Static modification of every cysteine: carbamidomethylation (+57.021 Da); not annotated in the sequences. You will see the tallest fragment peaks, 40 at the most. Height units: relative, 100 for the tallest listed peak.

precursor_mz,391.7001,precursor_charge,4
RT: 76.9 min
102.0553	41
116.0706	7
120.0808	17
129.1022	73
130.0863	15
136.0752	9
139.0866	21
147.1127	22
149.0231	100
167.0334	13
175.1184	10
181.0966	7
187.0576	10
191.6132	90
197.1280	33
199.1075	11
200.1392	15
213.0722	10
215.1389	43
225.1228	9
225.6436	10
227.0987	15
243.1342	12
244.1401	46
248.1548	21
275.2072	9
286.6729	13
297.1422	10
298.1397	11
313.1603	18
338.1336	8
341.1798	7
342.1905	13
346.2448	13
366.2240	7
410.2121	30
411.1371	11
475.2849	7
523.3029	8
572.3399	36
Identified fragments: 147.1127 y1, 275.2072 y2, 346.2448 y3, 475.2849 y4, 572.3399 y5, 286.6729 y5(2+), 244.1401 b2, 411.1371 b3, 129.1022 y1-18, 130.0863 y1-17, 342.1905 y6-18(2+), 313.1603 b3-98, 410.2121 b4-98, 523.3029 b5-98, 298.1397 internal-PEA, 102.0553 imm(E)
Call: SRS(ph)PLELEPEAKK
ID confidence: high
Modifications: phosphorylation on S3
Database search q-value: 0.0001
Taxon: Homo sapiens

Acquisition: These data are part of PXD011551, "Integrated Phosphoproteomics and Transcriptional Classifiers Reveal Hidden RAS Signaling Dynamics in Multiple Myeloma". Species: Homo sapiens. The sample: health: multiple myeloma; strain: AMO-1; extract: phosphopeptide enrichment (Fe3+-IMAC). The protease used was trypsin. For these measurements the instrument was Q Exactive Plus and fragmentation was done by HCD.